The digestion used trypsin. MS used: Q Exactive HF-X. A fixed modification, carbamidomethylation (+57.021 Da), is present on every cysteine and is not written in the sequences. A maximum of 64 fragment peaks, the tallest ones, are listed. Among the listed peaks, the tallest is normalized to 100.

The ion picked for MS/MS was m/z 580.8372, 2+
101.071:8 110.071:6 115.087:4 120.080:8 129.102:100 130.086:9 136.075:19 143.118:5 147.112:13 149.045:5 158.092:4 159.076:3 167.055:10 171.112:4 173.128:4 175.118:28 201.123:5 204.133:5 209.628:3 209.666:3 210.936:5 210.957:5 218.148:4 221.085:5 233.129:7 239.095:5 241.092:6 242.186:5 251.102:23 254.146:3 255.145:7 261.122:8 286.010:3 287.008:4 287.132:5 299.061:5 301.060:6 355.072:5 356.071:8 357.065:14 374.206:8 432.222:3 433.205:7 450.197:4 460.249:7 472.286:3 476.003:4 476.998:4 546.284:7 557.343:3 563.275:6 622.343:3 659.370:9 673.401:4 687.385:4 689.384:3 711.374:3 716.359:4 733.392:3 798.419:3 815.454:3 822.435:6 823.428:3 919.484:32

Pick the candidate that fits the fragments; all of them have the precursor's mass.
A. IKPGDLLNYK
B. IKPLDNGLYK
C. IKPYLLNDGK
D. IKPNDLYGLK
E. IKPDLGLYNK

The answer is C, IKPYLLNDGK. The b and y ions that match come to 5 for A, 5 for B, 9 for C, 5 for D and 5 for E.

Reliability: firm, 99%
Identified fragments: 129.102 [y1-H2O], 919.484 [y8], 136.075 [imm Y], 147.112 [y1], 659.370 [y6], 130.086 [y1-NH3], 374.206 [internal PYL], 460.249 [y8++], 433.205 [y4], 546.284 [y5], 822.435 [y7], 204.133 [y2], 242.186 [b2], 716.359 [internal PYLLND]